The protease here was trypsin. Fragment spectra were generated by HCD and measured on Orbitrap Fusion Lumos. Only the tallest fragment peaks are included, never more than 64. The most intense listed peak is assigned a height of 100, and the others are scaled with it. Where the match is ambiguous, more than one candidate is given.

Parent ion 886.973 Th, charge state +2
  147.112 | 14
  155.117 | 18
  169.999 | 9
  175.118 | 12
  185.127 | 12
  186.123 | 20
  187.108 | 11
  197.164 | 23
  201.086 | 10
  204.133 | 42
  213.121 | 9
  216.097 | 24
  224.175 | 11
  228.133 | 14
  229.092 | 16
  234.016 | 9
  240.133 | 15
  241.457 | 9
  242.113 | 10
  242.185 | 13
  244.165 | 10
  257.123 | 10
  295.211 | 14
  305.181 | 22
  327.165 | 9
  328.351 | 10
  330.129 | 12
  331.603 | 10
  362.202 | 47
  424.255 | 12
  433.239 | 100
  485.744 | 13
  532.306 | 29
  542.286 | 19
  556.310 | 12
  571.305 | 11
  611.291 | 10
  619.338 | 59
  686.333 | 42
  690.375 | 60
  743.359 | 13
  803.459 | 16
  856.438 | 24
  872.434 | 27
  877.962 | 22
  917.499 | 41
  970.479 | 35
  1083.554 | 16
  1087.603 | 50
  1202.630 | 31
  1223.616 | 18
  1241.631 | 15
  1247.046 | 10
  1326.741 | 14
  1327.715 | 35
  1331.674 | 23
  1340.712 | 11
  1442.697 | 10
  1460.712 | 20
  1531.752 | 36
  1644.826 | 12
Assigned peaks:
ion	m/z
y1 +K	147.112
y2 +G	204.133
y3 +T	305.181
y4 +G	362.202
y5 +A	433.239
y6 +V	532.306
y7 +S	619.338
y8 +A	690.375
y9 +I	803.459
y10 +N	917.499
y12 +GI	1087.603
y13 +N(deam)	1202.630
y14 +E	1331.674
y15 +E	1460.712
y16 +A	1531.752
y17 +L	1644.826
b2 +KL	242.185
b5 +AEE	571.305
b6 +N(deam)	686.333
b7 +G	743.359
b8 +I	856.438
b9 +N	970.479
b9++	485.744
b10 +I	1083.554
b10++	542.286
b12 +AS	1241.631
y2-H2O	186.123
y2-NH3	187.108
y15-H2O	1442.697
b2-H2O	224.175
b3-H2O	295.211
b4-H2O	424.255
b12-H2O	1223.616
parent-H2O++	877.962
int(LA)	185.127
int(AE)	201.086
int(GTG)	216.097
int(IN)	228.133
int(AEE)	330.129
Peptide: KLAEEN(deam)GINIASVAGTGK - near certain
Mods: deamidation on N6
Calculated monoisotopic mass: 1771.9316 Da
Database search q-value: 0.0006
Stretches of unproven order: none